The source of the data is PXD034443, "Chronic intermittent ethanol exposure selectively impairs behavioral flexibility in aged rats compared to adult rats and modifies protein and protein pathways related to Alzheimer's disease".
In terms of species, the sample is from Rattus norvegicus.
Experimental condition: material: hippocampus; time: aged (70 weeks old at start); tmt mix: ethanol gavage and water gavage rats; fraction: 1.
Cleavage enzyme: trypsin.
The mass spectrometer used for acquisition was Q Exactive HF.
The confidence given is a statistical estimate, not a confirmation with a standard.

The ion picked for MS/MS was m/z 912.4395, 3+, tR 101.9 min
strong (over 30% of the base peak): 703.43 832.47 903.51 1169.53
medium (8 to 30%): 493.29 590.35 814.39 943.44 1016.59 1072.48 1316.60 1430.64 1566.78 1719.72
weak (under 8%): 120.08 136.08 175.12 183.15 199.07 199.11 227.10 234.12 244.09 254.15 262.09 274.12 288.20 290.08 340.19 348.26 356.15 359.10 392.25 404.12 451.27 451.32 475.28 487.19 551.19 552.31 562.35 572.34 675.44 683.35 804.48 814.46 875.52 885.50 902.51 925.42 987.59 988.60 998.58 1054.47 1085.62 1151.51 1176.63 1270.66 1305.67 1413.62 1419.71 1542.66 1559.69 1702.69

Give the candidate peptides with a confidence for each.
[TMTpro]-STPIEALC[Carbamidomethyl]ENFPEEMMTYLR
Assignment confidence: 0.99

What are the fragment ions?
120.08 -> F immonium, 136.08 -> Y immonium, 175.12 -> y1, 199.11 -> int. TP, 227.10 -> int. PE, 244.09 -> int. EN, 262.09 -> int. C[Carbamidomethyl]E-CO, 274.12 -> int. LC[Carbamidomethyl], 288.20 -> y2, 290.08 -> int. C[Carbamidomethyl]E, 340.19 -> int. PIE, 356.15 -> int. PEE, 392.25 -> b1, 404.12 -> int. C[Carbamidomethyl]EN, 451.27 -> y3, 475.28 -> b2-H2O, 487.19 -> int. PEEM, 493.29 -> b2, 551.19 -> int. C[Carbamidomethyl]ENF, 552.31 -> y4, 562.35 -> a3, 572.34 -> b3-H2O, 590.35 -> b3, 675.44 -> a4, 683.35 -> y5, 703.43 -> b4, 804.48 -> a5, 814.39 -> y6, 814.46 -> b5-H2O, 832.47 -> b5, 875.52 -> a6, 885.50 -> b6-H2O, 903.51 -> b6, 925.42 -> y7-H2O, 943.44 -> y7, 988.60 -> a7, 998.58 -> b7-H2O, 1016.59 -> b7, 1054.47 -> y8-H2O, 1072.48 -> y8, 1151.51 -> y9-H2O, 1169.53 -> y9, 1176.63 -> b8, 1305.67 -> b9, 1316.60 -> y10, 1413.62 -> y11-NH3, 1419.71 -> b10, 1430.64 -> y11, 1542.66 -> y12-NH3, 1559.69 -> y12, 1566.78 -> b11, 1702.69 -> y13-NH3, 1719.72 -> y13

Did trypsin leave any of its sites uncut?
No, none.

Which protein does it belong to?
Casein kinase I isoform gamma-1 (Csnk1g1, Q62761), residues 272 to 291.

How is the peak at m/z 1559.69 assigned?
The signal at m/z 1559.69 is annotated y12: the last 12 residues (ENFPEEMMTYLR), charge 1+.

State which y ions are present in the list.
y1, y2, y3, y4, y5, y6, y7, y8, y9, y10, y11, y12 and y13.